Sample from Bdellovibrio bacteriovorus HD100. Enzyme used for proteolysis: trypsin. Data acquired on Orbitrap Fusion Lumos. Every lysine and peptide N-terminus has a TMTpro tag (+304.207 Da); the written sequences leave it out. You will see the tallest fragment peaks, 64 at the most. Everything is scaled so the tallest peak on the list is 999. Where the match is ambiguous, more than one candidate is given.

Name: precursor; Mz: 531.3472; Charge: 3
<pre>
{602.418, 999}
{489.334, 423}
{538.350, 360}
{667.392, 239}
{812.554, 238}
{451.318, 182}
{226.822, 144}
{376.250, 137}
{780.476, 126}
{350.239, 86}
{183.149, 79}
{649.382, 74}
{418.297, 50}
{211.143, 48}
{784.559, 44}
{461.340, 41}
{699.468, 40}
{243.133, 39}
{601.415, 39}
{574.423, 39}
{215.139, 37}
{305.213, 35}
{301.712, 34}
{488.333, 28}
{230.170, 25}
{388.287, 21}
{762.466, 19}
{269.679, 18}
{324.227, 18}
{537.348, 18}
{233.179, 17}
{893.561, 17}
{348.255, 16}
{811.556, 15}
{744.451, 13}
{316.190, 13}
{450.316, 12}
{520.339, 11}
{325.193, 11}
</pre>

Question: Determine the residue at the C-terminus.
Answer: That is lysine (K).

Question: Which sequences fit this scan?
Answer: AILPILESK
Chance of being right: 99%

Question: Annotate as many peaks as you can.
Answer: 602.42 -> b3; 489.33 -> b2; 538.35 -> y2; 667.39 -> y3; 812.55 -> b5; 451.32 -> y1; 376.25 -> b1; 780.48 -> y4; 183.15 -> int. LP-CO; 649.38 -> y3-H2O; 211.14 -> int. LP; 784.56 -> a5; 461.34 -> a2; 699.47 -> b4; 243.13 -> int. LE; 574.42 -> a3; 215.14 -> int. LE-CO; 305.21 -> cleaved tag; 762.47 -> y4-H2O; 269.68 -> y2(2+); 324.23 -> int. ILP; 893.56 -> y5; 348.26 -> a1; 520.34 -> y2-H2O; 325.19 -> y3-H2O(2+)

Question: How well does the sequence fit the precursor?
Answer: Error in ppm: -0.5 (calculated m/z 531.3475).